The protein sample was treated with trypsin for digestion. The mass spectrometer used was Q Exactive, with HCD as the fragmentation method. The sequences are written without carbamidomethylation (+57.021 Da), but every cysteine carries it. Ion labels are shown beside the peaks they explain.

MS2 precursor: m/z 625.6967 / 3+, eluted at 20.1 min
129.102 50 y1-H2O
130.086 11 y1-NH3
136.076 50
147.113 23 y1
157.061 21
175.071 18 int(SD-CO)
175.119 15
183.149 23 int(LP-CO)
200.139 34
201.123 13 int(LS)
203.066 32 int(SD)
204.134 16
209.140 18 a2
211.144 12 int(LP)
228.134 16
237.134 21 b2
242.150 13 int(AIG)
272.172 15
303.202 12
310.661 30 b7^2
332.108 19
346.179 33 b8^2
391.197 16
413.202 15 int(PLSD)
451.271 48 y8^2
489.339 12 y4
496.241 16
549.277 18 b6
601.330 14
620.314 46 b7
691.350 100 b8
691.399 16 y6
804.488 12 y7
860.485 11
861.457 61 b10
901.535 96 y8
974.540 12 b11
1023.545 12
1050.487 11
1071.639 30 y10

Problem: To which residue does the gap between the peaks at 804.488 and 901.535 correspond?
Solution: That is a gap of 97.047, so it matches proline (P) (residue mass 97.053).

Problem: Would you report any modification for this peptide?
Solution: No modifications to list.

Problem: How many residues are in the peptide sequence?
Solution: 19 amino acid residues.

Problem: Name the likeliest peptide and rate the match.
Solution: HVSPAGAAIGLPLSDTLKK (0.99)

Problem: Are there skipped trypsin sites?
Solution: 1, after K18.